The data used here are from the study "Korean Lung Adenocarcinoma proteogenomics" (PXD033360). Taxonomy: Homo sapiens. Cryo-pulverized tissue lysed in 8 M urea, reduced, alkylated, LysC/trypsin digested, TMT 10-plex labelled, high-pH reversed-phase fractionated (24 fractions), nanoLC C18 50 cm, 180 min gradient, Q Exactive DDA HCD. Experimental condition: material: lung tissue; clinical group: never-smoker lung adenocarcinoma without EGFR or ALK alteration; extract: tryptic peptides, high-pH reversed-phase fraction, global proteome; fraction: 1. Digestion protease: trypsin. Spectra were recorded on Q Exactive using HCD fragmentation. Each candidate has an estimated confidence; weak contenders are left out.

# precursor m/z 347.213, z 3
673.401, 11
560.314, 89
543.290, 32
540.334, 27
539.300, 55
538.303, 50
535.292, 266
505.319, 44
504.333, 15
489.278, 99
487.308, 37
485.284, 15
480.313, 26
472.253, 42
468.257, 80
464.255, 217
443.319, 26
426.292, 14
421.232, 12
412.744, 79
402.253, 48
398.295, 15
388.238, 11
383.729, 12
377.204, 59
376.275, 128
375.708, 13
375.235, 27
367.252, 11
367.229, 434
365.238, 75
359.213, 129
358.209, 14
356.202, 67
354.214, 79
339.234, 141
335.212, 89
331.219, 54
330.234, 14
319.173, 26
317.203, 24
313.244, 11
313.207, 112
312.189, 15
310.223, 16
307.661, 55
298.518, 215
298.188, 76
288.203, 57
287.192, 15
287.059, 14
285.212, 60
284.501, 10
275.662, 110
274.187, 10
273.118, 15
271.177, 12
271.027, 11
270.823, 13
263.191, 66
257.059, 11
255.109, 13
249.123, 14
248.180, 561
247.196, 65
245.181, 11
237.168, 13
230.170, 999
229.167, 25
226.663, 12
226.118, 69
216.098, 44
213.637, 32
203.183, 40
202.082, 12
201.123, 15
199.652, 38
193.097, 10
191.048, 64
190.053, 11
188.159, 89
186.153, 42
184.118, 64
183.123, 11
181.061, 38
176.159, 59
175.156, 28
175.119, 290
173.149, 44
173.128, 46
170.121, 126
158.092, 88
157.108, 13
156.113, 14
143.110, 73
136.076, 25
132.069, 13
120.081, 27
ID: [+229.1629]-HIANSIR
Est. probability: 99%
Other contenders: n/a
Modifications: a TMT 6/10/11-plex tag on the N-terminus | Elemental formula: C42[13C]4H79N14[15N]O12 | Explained intensity: 37% | Backbone bonds with an ion: 6 of 6 | Organism: Homo sapiens | Observed mass: 1038.617 Da | Order not fixed by the main ion series: none
Fragment assignments: {"y1-H2O": 157.108, "y1-NH3": 158.092, "y1": 175.119, "b1++": 184.118, "cleaved tag": 230.170, "internal ANS-H2O": 255.109, "y2-NH3": 271.177, "internal ANS": 273.118, "y2": 288.203, "a1": 339.234, "y3-NH3": 358.209, "b1": 367.229, "y3": 375.235, "y4-NH3": 472.253, "b2": 480.313, "y4": 489.278, "y5-NH3": 543.290, "y5": 560.314, "y6": 673.401}